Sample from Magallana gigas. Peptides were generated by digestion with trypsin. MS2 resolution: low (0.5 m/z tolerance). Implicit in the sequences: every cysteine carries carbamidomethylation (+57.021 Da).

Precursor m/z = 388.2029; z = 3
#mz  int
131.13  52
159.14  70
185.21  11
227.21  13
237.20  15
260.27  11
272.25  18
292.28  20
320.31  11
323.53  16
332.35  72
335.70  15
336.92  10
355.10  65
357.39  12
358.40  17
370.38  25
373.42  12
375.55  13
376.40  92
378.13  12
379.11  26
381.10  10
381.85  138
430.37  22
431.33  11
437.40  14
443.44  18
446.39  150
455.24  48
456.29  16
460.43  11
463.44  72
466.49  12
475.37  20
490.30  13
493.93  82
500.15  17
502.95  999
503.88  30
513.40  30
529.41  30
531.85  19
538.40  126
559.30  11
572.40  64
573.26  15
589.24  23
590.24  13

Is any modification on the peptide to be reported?
No modification to report.

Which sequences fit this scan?
* SALLDKKDEGS 0.99

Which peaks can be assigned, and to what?
292.28	y3 +EGS
332.35	y6^2+ +KKD
446.39	y8^2+ +LD
502.95	y9^2+ +L
538.40	y10^2+ +A
159.14	b2 +SA
379.11	b7^2+
493.93	y9-H2O^2+
131.13	a2

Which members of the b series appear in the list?
b2 and b7.

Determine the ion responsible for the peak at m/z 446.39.
That peak, m/z 446.39, is y8^2+: the last 8 residues (LDKKDEGS), charge 2+.

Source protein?
Glutaredoxin-related protein 5, mitochondrial (A0A8W8HXS3), residues 136 to 146 (shared; other genes: 3).

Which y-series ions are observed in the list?
y3, y6, y8, y9 and y10.